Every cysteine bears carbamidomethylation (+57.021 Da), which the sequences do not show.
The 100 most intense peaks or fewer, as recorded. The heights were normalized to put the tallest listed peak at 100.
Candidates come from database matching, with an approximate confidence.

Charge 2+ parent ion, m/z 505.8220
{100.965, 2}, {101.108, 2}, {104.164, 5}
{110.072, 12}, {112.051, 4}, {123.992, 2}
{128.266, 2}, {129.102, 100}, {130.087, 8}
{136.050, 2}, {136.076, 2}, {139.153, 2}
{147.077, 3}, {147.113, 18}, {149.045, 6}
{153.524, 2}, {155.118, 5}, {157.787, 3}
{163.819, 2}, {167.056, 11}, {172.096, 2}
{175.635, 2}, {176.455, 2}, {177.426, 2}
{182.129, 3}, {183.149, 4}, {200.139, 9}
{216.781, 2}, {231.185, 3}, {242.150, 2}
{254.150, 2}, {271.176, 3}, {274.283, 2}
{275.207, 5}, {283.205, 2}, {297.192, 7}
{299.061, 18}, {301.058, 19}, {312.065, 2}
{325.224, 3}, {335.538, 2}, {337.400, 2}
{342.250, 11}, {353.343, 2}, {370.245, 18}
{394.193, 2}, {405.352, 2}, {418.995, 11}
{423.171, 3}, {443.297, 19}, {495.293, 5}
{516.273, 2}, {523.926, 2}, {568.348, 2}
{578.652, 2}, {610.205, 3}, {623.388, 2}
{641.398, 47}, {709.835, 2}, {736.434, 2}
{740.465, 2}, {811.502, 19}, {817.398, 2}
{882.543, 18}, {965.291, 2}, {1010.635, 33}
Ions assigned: 147.11 [y1], 275.21 [y2], 443.30 [y4], 641.40 [y6], 740.47 [y7], 811.50 [y8], 882.54 [y9], 200.14 [b2], 271.18 [b3], 370.25 [b4], 568.35 [b6], 736.43 [b8], 129.10 [y1-18], 130.09 [y1-17], 623.39 [y6-18], 182.13 [b2-18], 254.15 [b3-17], 101.11 [a1], 342.25 [a4], 1010.64 [p], 242.15 [internal AAV], 297.19 [internal PAK], 495.29 [internal PTPAK]
Proposed peptides:
- KAAVPTPAKK (99%)
PTMs: none | Formula: C46H83N13O12 | Precursor error: +1.0 ppm | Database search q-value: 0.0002 | Protein: Nucleolin (Ncl, P09405) | Residues: 71-80

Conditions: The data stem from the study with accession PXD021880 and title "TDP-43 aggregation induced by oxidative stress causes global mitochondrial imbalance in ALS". Derived from Mus musculus. Digestion: trypsin. Instrument used: Q Exactive HF. Where isotope peaks gave a fragment's charge, it was converted to its singly charged m/z.